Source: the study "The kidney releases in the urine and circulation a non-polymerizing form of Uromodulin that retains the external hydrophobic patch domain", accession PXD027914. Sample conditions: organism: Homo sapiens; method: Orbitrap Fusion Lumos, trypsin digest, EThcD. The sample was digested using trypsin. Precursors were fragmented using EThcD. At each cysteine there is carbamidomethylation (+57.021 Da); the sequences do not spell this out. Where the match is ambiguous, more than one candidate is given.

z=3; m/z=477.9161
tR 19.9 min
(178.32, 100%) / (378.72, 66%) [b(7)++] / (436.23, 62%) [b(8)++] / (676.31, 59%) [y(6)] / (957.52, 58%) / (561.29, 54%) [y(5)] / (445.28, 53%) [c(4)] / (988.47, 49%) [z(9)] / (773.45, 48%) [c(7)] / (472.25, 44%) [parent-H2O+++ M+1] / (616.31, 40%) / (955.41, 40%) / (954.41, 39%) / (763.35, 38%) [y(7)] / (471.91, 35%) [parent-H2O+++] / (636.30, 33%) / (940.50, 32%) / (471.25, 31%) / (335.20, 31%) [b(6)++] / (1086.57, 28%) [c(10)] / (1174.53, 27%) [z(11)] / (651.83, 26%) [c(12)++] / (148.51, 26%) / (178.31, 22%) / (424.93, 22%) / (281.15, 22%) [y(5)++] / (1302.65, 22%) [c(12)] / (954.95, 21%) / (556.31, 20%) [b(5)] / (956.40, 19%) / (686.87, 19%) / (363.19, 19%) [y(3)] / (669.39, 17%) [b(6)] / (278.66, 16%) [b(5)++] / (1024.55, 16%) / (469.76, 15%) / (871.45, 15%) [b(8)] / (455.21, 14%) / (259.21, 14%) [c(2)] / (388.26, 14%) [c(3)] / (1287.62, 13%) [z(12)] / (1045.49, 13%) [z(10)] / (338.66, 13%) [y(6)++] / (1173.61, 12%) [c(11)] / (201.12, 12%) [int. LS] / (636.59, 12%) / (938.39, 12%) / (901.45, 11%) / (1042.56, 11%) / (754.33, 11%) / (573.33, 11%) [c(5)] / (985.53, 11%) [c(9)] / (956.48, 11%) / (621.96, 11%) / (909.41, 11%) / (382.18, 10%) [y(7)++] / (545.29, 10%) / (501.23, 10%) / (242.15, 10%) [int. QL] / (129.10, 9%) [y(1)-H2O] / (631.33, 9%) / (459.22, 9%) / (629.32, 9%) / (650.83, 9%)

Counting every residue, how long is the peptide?
Its length is 13 residues.

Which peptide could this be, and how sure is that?
KIEGQLSDPTSEK [high, 99%]

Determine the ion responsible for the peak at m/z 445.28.
The ion observed at m/z 445.28 is c(4). It represents the first 4 residues (KIEG), charge 1+.

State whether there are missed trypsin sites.
1 left uncut: after K1.

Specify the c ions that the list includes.
c2, c3, c4, c5, c7, c9, c10, c11 and c12.

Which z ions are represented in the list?
z9, z10, z11 and z12.